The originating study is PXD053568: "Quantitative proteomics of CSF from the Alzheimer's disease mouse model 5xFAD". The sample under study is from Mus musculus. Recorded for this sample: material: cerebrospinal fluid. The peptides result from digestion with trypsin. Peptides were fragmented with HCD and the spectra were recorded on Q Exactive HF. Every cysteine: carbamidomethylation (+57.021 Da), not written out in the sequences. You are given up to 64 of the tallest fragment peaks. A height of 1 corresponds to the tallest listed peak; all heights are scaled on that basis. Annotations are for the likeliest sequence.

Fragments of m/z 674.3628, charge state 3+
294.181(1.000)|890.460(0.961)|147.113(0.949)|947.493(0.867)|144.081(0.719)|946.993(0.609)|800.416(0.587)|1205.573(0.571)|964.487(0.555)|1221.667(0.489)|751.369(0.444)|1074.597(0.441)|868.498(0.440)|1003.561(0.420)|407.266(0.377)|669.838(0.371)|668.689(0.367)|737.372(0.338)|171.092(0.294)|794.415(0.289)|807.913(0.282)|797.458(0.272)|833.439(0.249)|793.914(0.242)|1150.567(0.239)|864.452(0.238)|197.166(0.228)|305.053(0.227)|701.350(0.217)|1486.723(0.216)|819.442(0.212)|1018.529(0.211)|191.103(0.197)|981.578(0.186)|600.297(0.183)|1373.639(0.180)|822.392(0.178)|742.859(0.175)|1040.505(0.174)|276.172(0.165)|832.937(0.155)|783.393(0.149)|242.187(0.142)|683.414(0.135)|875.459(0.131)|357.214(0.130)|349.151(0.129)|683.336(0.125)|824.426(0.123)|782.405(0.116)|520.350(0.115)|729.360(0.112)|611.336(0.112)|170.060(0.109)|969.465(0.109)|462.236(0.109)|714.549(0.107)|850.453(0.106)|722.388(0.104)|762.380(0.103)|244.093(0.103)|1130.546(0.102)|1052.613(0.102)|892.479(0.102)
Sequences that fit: unassigned
Neutral mass: 2020.067 Da